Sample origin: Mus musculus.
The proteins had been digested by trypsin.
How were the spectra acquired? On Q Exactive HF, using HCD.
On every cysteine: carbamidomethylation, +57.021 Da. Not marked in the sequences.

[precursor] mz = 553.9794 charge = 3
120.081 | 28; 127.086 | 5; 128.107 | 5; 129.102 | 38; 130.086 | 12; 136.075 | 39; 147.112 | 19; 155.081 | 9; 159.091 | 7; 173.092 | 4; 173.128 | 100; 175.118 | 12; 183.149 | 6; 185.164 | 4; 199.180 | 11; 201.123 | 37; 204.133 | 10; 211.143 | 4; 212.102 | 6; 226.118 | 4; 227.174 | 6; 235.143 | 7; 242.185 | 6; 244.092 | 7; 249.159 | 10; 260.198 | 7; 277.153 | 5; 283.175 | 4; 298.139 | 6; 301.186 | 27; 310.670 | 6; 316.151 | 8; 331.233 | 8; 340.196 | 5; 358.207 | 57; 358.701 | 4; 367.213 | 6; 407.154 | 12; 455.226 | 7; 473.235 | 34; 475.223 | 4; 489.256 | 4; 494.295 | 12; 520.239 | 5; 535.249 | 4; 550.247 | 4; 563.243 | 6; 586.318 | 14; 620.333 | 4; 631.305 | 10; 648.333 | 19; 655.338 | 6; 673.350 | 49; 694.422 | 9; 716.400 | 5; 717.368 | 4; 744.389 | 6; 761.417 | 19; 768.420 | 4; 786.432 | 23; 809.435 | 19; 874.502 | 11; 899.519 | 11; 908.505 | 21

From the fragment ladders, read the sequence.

The precursor at m/z 553.9794, charge 3+, has a neutral mass of 1658.916 Da.

Starting from water plus a proton (19.018), the y series reads from the C-terminus:
y1 147.112: +128.094 = K
y2 204.133: +57.021 = G
y3 301.186: +97.053 = P
y4 358.207: +57.021 = G
y5 473.235: +115.028 = D
y6 586.318: +113.083 = L/I
y7 673.350: +87.032 = S
y8 786.432: +113.082 = L/I
y9 899.519: +113.087 = L/I
From the last y ion to the whole peptide (MH+): 760.40 = a gap of unknown composition

The b series is read from the N-terminus and starts from a proton (1.007):
b2 242.185: +241.178 = a gap that could be K + L/I
b? 648.333: +406.148 = a gap of unknown composition
b? 761.417: +113.084 = L/I
b? 874.502: +113.085 = L/I

Reading, N- to C-terminus: <gap 241.178><gap 406.148>LLLSLDGPGK (unresolved stretches are given as masses). Each L may be isoleucine.

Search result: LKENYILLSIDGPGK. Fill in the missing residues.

241.178: LK, 241.179 by calculation
406.148: ENY, 406.149 by calculation
Peptide mass: 1658.924 Da (calculated).

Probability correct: 0.99
Marked peaks:
m/z 127.086: GP-28 internal
m/z 129.102: y(1)-18
m/z 130.086: y(1)-17
m/z 136.075: imm Y
m/z 147.112: y(1)
m/z 155.081: GP internal
m/z 173.128: LS-28 internal
m/z 199.180: IL-28 internal
m/z 201.123: LS internal
m/z 204.133: y(2)
m/z 212.102: GPG internal
m/z 227.174: IL internal
m/z 242.185: b(2)
m/z 244.092: EN internal
m/z 249.159: YI-28 internal
m/z 277.153: YI internal
m/z 283.175: y(3)-18
m/z 298.139: SID-18 internal
m/z 301.186: y(3)
m/z 316.151: SID internal
m/z 340.196: y(4)-18
m/z 358.207: y(4)
m/z 407.154: ENY internal
m/z 455.226: y(5)-18
m/z 473.235: y(5)
m/z 494.295: b(8)^2
m/z 520.239: ENYI internal
m/z 535.249: KENY internal
m/z 586.318: y(6)
m/z 631.305: b(5)-17
m/z 648.333: b(5)
m/z 655.338: y(7)-18
m/z 673.350: y(7)
m/z 744.389: b(6)-17
m/z 761.417: b(6)
m/z 768.420: y(8)-18
m/z 786.432: y(8)
m/z 874.502: b(7)
m/z 899.519: y(9)